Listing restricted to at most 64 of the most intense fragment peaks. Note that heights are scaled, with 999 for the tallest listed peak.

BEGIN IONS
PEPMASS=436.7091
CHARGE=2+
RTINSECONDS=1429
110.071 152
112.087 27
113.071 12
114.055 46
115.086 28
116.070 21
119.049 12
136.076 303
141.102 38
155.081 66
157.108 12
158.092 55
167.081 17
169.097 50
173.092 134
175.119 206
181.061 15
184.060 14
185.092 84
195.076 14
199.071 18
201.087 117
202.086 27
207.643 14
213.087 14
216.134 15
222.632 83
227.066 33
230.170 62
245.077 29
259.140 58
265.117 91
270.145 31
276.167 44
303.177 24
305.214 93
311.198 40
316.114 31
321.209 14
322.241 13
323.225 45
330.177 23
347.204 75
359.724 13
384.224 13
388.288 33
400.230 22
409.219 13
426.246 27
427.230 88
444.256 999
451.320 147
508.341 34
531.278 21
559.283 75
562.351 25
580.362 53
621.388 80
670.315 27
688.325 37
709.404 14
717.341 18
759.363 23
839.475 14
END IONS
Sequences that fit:
  [Acetyl]-AAEDPATR (prob. 0.99)
Elemental formula: C35H57N11O15; Intensity explained: 63%; Backbone bonds with an ion: 7 of 7; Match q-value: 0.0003; Residues whose order the peaks leave open: none
Peaks accounted for:
175.119: y1
276.167: y2
347.204: y3
444.256: y4
222.632: y4(2+)
559.283: y5
688.325: y6
759.363: y7
114.055: b1
185.092: b2
157.108: y1-H2O
158.092: y1-NH3
259.140: y2-NH3
330.177: y3-NH3
426.246: y4-H2O
427.230: y4-NH3
670.315: y6-H2O
167.081: b2-H2O
141.102: internal-PA-CO
155.081: internal-AT-H2O
169.097: internal-PA
173.092: internal-AT
201.087: internal-AE
213.087: internal-DP
227.066: internal-ED-H2O
245.077: internal-ED
270.145: internal-PAT
316.114: internal-AED
112.087: Imm-R-NH3

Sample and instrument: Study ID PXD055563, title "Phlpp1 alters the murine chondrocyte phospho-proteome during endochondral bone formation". Sample organism: Mus musculus. The sample: material: chondrocytes; extract: total protein (unenriched); fraction: 06. Digestion was done with trypsin. Instrument = Orbitrap Fusion Lumos.